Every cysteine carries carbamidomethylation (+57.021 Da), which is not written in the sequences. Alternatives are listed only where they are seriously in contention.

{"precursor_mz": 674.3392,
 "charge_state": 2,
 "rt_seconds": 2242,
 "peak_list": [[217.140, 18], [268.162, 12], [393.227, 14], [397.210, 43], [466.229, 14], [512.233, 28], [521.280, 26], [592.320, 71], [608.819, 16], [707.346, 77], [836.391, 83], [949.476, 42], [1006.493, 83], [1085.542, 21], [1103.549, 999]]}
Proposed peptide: MIPGLEDAQFAR [99%]
Modified residues: none
Chemical formula: C59H94N16O18S
Theoretical neutral mass: 1346.6653 Da
Intensity explained: 99%
Backbone bonds with an ion: 9 of 11
From protein: Methylenetetrahydrofolate--tRNA-(uracil-5-)-methyltransferase TrmFO (trmFO, Q9A566)
Residues: 319-330
Stretches of unproven order: F10-R12
Peak annotations: y3 = 393.227, y4 = 521.280, y5 = 592.320, y6 = 707.346, y7 = 836.391, y8 = 949.476, y9 = 1006.493, y10 = 1103.549, y11++ = 608.819, y8-H2O++ = 466.229, y10-H2O = 1085.542, a2 = 217.140, int(PGLE) = 397.210, int(PGLED) = 512.233

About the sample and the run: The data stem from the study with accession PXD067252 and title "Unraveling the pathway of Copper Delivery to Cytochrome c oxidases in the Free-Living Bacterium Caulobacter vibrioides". This sample is of Caulobacter vibrioides NA1000 origin. Sample details: strain: NA1000; material: whole cells. Protein cleavage by trypsin. Which instrument? timsTOF Pro.